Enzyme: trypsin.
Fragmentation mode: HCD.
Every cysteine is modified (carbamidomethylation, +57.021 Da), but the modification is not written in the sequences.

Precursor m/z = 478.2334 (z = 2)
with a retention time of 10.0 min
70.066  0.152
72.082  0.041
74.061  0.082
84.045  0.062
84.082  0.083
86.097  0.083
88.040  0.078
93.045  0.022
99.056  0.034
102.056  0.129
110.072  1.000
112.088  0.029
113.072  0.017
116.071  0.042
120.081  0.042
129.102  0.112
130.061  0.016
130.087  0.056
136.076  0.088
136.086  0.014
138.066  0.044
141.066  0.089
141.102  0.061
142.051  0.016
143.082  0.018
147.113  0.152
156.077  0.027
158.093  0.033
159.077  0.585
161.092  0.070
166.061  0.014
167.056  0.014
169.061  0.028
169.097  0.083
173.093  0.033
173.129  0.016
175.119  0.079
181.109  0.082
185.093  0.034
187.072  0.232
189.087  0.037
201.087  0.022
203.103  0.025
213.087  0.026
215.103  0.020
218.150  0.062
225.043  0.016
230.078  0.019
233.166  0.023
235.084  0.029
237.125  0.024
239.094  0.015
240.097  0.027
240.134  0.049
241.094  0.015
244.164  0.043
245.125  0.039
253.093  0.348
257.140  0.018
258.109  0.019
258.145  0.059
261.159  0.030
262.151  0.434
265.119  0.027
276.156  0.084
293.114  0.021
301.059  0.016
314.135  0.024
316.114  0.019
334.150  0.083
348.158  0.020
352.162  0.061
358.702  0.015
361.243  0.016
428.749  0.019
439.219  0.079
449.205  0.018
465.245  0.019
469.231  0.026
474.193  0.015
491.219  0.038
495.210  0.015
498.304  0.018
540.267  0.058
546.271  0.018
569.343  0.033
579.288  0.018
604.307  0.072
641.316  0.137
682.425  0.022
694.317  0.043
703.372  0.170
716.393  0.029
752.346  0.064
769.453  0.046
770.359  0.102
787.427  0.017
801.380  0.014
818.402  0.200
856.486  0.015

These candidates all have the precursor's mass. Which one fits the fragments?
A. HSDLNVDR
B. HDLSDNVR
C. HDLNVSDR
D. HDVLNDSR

Candidate D, HDVLNDSR. The counts of b and y ions that match are 2 for A, 4 for B, 5 for C and 11 for D.

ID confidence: 0.99
Fragment assignments: {"imm. H": 110.072, "y2": 262.151, "b2": 253.093, "y7": 818.402, "y6": 703.372, "imm. L/I": 86.097, "b3-H2O": 334.150, "y1": 175.119, "imm. D": 88.040, "y5": 604.307, "b3": 352.162, "b6": 694.317, "imm. V": 72.082, "y2-NH3": 245.125, "y4": 491.219, "y1-NH3": 158.093, "b2-H2O": 235.084, "imm. R-NH3": 112.088, "parent-H2O^2+": 469.231, "DV internal": 215.103, "ND internal": 230.078, "b4": 465.245, "b5": 579.288, "y4-NH3": 474.193, "y7-NH3": 801.380}
Probably mixed in: DAETTYEK, 2+, precursor 478.71. Ions: y1 147.113, b2 187.072, y2 276.156, b3 316.114, y3 439.219, y4 540.267, y5 641.316, y6 770.359